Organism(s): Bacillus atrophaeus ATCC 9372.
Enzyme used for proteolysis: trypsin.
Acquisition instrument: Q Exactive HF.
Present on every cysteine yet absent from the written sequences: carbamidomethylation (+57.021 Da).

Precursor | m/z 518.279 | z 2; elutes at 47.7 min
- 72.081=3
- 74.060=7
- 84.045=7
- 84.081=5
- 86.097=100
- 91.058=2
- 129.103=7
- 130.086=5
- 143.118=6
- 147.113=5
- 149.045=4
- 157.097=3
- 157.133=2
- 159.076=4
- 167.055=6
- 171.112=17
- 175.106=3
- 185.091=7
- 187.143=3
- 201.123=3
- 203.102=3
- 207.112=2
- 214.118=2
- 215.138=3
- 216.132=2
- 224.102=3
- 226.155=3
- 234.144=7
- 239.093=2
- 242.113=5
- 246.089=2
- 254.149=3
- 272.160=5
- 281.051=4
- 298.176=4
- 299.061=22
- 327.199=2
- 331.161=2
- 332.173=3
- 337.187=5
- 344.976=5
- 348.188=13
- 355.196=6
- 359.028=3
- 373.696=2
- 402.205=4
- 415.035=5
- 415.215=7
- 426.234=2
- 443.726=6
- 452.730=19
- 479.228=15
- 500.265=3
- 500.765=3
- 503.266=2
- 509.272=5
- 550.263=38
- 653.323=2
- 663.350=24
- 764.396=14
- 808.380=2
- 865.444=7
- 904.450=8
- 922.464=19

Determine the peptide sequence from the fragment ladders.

From precursor m/z 518.279 and charge 2+, the neutral mass comes to 1034.543 Da.

y ions: C-terminus first, starting mass water plus a proton (19.018):
y1 147.113: +128.095 = K
y2 234.144: +87.031 = S
y3 348.188: +114.044 = N
y4 479.228: +131.040 = M
y5 550.263: +71.035 = A
y6 663.350: +113.087 = L/I
y7 764.396: +101.046 = T
y8 865.444: +101.048 = T
y9 922.464: +57.020 = G
End of the y ladder to MH+: 113.09 = L/I

The b ladder begins at 1.007 (a proton) and is read from the N-terminus:
b2 171.112: +170.105 = tentatively A + V, or G + L/I, order unknown
b3 272.160: +101.048 = T

Record: peptide IGTTLAMNSK, matched; mass 1034.543 Da, calculated. The steps do not tell L from I, so the letters chosen there are not shown by the ladders.

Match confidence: high
Marked peaks: 86.10 [immonium L/I]; 550.26 [y5]; 663.35 [y6]; 922.46 [y9]; 452.73 [y9-H2O^2]; 171.11 [b2]; 479.23 [y4]; 764.40 [y7]; 348.19 [y3]; 904.45 [y9-H2O]; 74.06 [immonium T]; 129.10 [y1-H2O]; 865.44 [y8]; 234.14 [y2]; 185.09 [int(TT-H2O)]; 355.20 [b4-H2O]; 143.12 [a2]; 147.11 [y1]; 509.27 [prec-H2O^2]; 272.16 [b3]; 130.09 [y1-NH3]; 84.08 [immonium K-NH3]; 159.08 [int(GT)]; 203.10 [int(TT)]; 187.14 [int(TL-CO)]; 215.14 [int(TL)]; 254.15 [b3-H2O]; 175.11 [int(TT-CO)]; 331.16 [y3-NH3]; 216.13 [y2-H2O]; 373.70 [y7-H2O^2]; 246.09 [int(MN)]